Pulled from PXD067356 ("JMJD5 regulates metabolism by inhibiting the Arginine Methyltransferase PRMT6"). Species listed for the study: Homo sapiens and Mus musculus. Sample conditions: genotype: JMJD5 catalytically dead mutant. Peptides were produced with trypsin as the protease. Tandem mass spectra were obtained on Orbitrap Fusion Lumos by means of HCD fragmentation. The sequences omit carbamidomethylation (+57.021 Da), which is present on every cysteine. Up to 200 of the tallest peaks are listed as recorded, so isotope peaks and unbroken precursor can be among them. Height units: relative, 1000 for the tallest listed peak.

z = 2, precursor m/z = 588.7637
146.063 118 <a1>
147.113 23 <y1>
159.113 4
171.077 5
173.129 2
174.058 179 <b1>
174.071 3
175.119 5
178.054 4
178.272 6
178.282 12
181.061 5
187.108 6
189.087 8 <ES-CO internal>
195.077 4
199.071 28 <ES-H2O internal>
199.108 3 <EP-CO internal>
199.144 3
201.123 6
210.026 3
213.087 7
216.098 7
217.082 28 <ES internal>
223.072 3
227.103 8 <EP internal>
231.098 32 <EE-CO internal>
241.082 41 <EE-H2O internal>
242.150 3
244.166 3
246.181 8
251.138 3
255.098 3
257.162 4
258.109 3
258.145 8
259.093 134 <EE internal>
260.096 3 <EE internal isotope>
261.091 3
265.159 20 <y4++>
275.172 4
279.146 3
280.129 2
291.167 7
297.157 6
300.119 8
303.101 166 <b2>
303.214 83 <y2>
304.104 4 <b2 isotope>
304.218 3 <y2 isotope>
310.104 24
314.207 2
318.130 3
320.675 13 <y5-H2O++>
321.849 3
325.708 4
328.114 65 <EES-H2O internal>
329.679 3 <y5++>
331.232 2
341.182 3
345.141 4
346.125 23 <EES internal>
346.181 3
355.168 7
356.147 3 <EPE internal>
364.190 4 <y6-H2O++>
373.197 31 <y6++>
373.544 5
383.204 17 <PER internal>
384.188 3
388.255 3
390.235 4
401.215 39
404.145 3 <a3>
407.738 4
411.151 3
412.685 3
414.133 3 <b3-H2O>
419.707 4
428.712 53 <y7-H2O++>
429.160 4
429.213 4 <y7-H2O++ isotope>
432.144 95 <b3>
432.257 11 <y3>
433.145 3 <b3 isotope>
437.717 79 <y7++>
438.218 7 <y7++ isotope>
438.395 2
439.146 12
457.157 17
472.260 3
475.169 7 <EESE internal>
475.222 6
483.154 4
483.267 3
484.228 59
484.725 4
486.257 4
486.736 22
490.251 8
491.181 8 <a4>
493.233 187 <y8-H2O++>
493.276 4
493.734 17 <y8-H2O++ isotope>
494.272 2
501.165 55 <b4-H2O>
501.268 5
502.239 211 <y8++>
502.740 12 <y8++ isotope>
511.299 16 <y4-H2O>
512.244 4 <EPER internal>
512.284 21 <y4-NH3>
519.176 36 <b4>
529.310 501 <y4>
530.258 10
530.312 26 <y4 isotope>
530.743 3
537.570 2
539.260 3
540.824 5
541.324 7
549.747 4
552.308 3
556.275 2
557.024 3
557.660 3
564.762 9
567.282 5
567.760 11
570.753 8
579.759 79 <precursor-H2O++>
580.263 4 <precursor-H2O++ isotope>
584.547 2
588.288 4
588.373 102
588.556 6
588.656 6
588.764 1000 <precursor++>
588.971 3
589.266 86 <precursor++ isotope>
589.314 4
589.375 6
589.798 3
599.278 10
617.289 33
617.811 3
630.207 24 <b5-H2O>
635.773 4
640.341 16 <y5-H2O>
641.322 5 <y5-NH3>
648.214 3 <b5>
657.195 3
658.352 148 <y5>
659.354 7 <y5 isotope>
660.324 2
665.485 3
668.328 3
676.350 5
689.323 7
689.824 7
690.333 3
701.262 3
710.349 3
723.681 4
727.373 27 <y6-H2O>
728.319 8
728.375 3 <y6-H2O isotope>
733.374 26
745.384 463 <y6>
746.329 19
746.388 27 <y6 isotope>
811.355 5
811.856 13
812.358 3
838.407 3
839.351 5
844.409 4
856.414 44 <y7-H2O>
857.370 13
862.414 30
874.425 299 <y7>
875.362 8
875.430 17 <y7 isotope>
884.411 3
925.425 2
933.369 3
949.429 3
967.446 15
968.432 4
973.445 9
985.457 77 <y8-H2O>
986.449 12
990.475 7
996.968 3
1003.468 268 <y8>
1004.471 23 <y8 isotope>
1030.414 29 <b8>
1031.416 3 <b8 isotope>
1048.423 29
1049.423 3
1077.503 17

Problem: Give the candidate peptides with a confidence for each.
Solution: [Acetyl]-MEESEPERK, probability 99%
Likely co-fragmented peptide: VSQEGSVDEVK [z=2] - b2 187.108, y2 246.181, y4 490.251, y6 676.350, y7 733.374, y8 862.414, y9 990.475, y10 1077.503